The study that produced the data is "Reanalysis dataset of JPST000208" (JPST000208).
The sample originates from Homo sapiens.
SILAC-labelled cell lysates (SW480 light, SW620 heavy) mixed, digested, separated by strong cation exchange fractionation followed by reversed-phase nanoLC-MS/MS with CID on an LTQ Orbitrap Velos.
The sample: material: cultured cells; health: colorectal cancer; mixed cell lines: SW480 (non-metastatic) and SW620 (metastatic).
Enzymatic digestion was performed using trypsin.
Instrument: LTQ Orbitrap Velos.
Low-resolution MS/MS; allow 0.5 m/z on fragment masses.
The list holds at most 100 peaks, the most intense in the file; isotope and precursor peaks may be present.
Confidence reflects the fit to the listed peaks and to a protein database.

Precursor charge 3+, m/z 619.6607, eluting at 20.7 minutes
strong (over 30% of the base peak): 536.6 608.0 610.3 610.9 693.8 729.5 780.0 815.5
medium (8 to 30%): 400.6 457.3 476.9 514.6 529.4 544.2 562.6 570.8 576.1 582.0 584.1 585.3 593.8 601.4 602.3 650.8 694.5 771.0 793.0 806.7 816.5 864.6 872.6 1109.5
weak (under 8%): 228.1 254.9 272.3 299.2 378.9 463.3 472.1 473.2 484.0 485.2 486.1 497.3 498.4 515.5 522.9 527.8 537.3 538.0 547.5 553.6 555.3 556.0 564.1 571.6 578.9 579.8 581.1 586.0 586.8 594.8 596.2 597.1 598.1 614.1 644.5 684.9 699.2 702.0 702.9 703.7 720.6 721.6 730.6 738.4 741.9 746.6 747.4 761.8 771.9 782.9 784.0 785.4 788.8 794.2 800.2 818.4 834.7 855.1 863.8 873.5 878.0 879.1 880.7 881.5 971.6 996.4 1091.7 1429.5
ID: LNATASLEQERSERPR - 0.99
Mods: none | Elemental formula: C75H129N27O28 | Calculated mass: 1855.9500 Da | Matched intensity: 39% | Bonds covered: 6 of 15 | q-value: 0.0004 | Source protein: Wolframin (WFS1, O76024) | Organism: Homo sapiens
Explained peaks: y(14) 2+ = 815.5, y(13) 2+ = 780.0, y(12) 2+ = 729.5, y(11) 2+ = 693.8, y(15) 2+ = 872.6, y(14)-H2O 2+ = 806.7, y(15) 3+ = 582.0, b(12) 2+ or y(10) 2+ = 650.8, y(9) 2+ = 593.8, y(8) 2+ or b(10) 2+ = 529.4, y(13)-H2O 2+ = 771.0, y(14) 3+ = 544.2, y(15)-H2O 3+ = 576.1, b(8) 2+ or y(6) 2+ = 400.6, b(2) = 228.1, b(3) = 299.2